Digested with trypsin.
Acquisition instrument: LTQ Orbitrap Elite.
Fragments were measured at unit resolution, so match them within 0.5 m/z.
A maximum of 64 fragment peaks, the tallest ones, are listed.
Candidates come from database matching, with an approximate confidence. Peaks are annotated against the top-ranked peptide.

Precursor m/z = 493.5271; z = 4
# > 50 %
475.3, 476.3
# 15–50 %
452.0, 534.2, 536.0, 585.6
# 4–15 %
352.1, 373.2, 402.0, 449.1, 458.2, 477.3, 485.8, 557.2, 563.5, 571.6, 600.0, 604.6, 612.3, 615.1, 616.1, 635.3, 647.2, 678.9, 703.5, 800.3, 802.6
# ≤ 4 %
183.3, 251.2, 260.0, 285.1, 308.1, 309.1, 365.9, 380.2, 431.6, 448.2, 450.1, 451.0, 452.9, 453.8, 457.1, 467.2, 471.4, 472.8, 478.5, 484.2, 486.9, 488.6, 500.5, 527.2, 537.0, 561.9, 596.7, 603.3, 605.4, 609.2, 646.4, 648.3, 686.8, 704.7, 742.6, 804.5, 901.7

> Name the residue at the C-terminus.
Lysine (K).

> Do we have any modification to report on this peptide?
No, there is none to report.

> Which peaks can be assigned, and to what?
y3 +LLK at 373.2 | y6 +SKD at 703.5 | y7 +V at 802.6 | y7++ at 402.0 | y8 +V at 901.7 | y16+++ at 612.3 | b2 +HF at 285.1 | b3 +Y at 448.2 | b4 +R at 604.6 | b9++ at 536.0 | b10++ +V at 585.6 | b11++ +V at 635.3 | b15+++ at 571.6 | y6 isotope at 704.7

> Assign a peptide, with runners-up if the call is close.
HFYRPSNPAVVSKDLLK, high, 99%

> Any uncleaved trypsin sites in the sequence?
Uncut after K13; total 1.

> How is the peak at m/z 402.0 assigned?
m/z 402.0 represents y7++, namely the last 7 residues (VSKDLLK), charge 2+.

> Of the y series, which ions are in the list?
y3, y6, y7, y8 and y16.